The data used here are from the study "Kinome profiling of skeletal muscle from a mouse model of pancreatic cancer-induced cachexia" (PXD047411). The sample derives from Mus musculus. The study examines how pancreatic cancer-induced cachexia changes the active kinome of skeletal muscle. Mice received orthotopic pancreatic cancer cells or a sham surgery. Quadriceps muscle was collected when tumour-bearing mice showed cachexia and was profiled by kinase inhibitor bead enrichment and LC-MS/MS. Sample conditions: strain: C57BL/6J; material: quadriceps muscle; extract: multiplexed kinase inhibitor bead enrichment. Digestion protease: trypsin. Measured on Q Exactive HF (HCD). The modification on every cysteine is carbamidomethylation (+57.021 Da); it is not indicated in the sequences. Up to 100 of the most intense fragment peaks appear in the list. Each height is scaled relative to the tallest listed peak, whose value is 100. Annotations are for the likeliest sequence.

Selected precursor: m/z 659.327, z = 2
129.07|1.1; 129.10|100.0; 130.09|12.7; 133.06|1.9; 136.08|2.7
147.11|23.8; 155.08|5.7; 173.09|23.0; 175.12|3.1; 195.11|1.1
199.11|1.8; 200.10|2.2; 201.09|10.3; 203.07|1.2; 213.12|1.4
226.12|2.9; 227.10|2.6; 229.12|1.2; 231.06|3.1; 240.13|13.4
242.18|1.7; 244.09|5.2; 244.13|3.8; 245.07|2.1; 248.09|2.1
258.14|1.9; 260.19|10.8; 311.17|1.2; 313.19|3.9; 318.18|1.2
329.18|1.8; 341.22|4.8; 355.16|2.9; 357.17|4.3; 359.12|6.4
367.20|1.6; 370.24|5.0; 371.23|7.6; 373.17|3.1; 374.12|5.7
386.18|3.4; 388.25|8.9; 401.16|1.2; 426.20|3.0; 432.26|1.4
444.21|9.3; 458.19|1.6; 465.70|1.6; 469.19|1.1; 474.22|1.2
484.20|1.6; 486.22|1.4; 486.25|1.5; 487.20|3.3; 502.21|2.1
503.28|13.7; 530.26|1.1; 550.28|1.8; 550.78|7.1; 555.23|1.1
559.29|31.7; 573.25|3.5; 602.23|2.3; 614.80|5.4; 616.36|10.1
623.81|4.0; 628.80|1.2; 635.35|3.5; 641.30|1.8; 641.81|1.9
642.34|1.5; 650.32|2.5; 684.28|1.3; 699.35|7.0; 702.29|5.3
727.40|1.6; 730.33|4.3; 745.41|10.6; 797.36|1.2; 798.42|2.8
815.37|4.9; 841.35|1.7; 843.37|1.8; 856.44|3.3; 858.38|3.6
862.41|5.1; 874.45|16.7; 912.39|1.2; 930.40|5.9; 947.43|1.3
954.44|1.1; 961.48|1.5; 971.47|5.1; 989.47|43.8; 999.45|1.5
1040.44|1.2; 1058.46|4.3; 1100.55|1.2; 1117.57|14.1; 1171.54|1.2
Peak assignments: 129.10 is y1-H2O, 130.09 is y1-NH3, 147.11 is y1, 173.09 is a2, 201.09 is b2, 229.12 is internal ID, 240.13 is internal EK-H2O, 242.18 is y2-H2O, 244.09 is internal DQ, 244.13 is internal KD, 245.07 is internal DE, 258.14 is internal EK, 260.19 is y2, 311.17 is b3-H2O, 329.18 is b3, 355.16 is internal EKD-H2O, 357.17 is internal IDQ, 370.24 is y3-H2O, 371.23 is y3-NH3, 373.17 is internal EKD, 374.12 is internal DEE, 388.25 is y3, 426.20 is b4-H2O, 444.21 is b4, 465.70 is b8(2+), 486.22 is internal EIDQ, 486.25 is y4-NH3, 487.20 is internal DEEI, 502.21 is internal EKDE, 503.28 is y4, 550.28 is y9-H2O(2+), 550.78 is y9-NH3(2+), 555.23 is b5-H2O, 559.29 is y9(2+), 573.25 is b5, 614.80 is y10-H2O(2+), 616.36 is y5, 623.81 is y10(2+), 650.32 is parent-H2O(2+), 684.28 is b6-H2O, 702.29 is b6, 727.40 is y6-H2O, 745.41 is y6, 797.36 is b7-H2O, 815.37 is b7, 856.44 is y7-H2O, 874.45 is y7, 912.39 is b8-H2O, 930.40 is b8, 971.47 is y8-H2O, 989.47 is y8, 1040.44 is b9-H2O, 1058.46 is b9, 1100.55 is y9-NH3, 1117.57 is y9, 1171.54 is b10
Rank 1: AEKDEEIDQLK
How sure: secure
Modified residues: none
Molecular formula: C55H92N14O23
Intensity explained: 82%
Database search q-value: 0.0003
Measured neutral mass: 1316.639 Da
Order taken from the database: none